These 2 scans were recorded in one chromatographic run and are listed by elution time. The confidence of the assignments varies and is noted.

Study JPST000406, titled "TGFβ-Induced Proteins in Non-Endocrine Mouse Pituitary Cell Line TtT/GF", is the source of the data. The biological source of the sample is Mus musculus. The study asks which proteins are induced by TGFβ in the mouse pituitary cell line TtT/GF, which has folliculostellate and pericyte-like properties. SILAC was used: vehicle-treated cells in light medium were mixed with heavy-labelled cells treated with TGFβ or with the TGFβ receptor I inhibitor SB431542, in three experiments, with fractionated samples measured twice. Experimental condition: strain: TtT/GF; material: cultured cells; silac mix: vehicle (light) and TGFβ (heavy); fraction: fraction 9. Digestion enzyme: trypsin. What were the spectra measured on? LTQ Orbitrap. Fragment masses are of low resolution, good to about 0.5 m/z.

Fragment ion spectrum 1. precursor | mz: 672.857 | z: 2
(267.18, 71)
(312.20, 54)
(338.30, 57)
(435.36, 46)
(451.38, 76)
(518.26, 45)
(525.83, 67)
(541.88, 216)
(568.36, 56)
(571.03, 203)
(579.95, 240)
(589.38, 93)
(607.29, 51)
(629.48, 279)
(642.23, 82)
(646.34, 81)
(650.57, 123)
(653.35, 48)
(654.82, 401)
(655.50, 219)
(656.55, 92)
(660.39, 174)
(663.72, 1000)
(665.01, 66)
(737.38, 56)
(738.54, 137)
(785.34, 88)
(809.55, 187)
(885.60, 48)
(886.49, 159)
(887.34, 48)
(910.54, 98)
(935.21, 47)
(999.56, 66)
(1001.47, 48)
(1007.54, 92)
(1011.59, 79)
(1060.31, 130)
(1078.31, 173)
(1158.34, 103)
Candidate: SVFTTAASELANK[Label:13C(6)] - 99%
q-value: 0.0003
Fragment ions: 267.18 = y2, 338.30 = y3, 435.36 = b4, 451.38 = y4, 518.26 = b5-H2O, 571.03 = y11-H2O++, 579.95 = y11++, 589.38 = b6-H2O, 607.29 = b6, 629.48 = y12++, 660.39 = b7-H2O, 663.72 = parent-H2O++, 737.38 = a8, 738.54 = y7, 809.55 = y8, 910.54 = y9, 1007.54 = b10, 1011.59 = y10

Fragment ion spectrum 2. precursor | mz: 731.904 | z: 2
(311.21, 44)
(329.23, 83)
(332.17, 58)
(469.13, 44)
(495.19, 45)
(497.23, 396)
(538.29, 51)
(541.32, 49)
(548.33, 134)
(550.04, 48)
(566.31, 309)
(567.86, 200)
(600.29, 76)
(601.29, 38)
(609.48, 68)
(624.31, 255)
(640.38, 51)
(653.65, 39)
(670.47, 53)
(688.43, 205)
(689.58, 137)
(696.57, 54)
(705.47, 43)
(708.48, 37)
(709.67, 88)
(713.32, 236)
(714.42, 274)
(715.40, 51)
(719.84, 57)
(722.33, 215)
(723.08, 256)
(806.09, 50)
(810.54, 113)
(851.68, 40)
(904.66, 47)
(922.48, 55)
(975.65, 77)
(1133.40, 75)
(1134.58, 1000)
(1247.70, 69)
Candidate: NTLPNLGLVQMEK[Label:13C(6)] - 70%
Fragment ions: 311.21 = b3-H2O, 329.23 = b3, 541.32 = y4, 567.86 = y10++, 624.31 = y11++, 640.38 = y5, 723.08 = parent-H2O++, 810.54 = y7, 904.66 = b9-H2O, 922.48 = b9, 1134.58 = y10, 1247.70 = y11